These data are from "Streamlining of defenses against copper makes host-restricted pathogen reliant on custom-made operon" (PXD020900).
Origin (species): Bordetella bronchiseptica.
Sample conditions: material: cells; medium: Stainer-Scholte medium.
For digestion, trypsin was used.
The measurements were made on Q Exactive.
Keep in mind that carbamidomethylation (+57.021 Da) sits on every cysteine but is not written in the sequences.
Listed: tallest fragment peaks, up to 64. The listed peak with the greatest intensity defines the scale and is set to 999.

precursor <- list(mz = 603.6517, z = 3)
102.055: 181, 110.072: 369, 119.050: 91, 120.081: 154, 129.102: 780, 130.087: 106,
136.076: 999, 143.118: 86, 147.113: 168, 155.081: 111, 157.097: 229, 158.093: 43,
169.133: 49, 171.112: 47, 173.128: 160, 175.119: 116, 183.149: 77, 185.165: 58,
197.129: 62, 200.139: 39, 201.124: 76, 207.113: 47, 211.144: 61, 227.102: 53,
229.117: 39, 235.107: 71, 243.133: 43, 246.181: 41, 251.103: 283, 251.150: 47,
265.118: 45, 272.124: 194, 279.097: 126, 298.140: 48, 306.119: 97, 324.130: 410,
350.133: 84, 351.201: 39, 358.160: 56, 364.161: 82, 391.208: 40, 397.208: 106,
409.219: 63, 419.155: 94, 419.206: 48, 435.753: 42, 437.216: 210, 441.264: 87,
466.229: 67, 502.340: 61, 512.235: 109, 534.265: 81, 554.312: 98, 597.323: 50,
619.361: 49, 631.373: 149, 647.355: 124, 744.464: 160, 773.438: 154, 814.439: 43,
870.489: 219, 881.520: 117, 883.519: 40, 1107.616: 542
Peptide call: EGHIPIYEPGLEDLVK 0.99
PTMs: none | Calculated monoisotopic mass: 1807.9356 Da | Precursor mass error: -1.3 ppm | Cleavages seen: 8 of 15 | Source protein: UDP-glucose 6-dehydrogenase (rkpK, A0A0H3LY63) | Observed mass: 1807.933 Da | Order not fixed by the main ion series: E1-H3, Y7-E8, G10-L14
Assignments: 147.113 y1, 246.181 y2, 773.438 y7, 870.489 y8, 435.753 y8²⁺, 324.130 b3, 437.216 b4, 534.265 b5, 647.355 b6, 129.102 y1-H2O, 130.087 y1-NH3, 306.119 b3-H2O, 419.206 b4-H2O, 102.055 a1, 409.219 a4, 358.160 internal-LED, 397.208 internal-EPGL, 512.235 internal-PGLED, 110.072 immonium H, 136.076 immonium Y